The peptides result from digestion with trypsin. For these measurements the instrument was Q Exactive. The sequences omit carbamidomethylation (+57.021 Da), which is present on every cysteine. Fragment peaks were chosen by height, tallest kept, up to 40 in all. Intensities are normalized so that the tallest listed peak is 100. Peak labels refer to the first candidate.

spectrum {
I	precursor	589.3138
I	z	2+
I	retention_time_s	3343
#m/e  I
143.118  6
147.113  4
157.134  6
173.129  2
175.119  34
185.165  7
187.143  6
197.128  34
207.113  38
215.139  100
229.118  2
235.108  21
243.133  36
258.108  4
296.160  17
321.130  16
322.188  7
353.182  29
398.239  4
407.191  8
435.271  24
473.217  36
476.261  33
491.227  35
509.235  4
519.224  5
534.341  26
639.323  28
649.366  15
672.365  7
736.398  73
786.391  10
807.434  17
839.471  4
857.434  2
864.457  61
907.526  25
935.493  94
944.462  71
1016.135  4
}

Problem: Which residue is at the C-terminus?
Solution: R, arginine.

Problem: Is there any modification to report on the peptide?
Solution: Yes. Modification list: deamidation on N7.

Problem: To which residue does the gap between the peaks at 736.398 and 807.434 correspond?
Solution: Spacing 71.036 -> alanine (A), residue mass 71.037.

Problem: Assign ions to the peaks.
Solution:
a2 215.139
y9 935.493
y6 736.398
y8 864.457
b2 243.133
y1 175.119
b4-H2O 353.182
y4 534.341
y3 435.271
b3-H2O 296.160
y7 807.434
y5 649.366
y2 322.188

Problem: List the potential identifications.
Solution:
  ELAGASN(deam)VLFR, probability 0.99

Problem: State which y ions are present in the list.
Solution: y1, y2, y3, y4, y5, y6, y7, y8 and y9.

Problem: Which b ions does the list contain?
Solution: b2.

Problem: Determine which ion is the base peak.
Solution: The peak at m/z 215.139 comes from a2, that is, the first 2 residues (EL), charge 1+, minus CO.